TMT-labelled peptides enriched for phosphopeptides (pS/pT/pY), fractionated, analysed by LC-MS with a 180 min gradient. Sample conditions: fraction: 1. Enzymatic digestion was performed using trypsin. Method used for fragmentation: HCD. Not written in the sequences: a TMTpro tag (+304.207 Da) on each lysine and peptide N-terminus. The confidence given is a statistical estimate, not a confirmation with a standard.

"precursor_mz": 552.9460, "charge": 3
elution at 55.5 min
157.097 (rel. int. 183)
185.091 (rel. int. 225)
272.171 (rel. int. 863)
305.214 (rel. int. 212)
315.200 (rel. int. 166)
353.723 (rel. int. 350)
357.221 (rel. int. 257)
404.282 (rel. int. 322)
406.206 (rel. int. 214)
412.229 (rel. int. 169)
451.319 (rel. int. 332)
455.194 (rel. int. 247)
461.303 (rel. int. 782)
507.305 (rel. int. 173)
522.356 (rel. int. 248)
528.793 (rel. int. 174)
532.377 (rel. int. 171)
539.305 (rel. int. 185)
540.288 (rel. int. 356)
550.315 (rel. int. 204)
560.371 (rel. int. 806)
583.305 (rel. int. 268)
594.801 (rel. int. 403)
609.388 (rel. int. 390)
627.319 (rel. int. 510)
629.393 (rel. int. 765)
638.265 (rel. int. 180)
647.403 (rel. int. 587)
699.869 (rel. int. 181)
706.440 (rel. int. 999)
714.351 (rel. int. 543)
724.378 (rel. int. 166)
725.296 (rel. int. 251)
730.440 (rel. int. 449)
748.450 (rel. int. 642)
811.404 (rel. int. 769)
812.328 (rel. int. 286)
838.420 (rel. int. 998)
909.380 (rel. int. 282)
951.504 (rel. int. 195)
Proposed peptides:
- VGVSTPSSGAAS[Phospho]PR | almost certain
Modifications: phosphorylation on S12
Precursor error: -2.6 ppm
Matched intensity: 63%
Stretches of unproven order: G9-S12, P13-R14
Peak assignments:
272.17	y2+
560.37	b3+
461.30	b2+
811.40	y9-H3PO4+
629.39	b4-H2O+
748.45	b5+
647.40	b4+
714.35	y8-H3PO4+
627.32	y7-H3PO4+
730.44	b5-H2O+
540.29	y6-H3PO4+
404.28	b1+
812.33	y8+
909.38	y9+
725.30	y7+
455.19	y9++
185.09	int PS
406.21	y9-H3PO4++
305.21	cleaved tag
157.10	int GV
638.27	y6+
532.38	a3+
412.23	y4-H3PO4+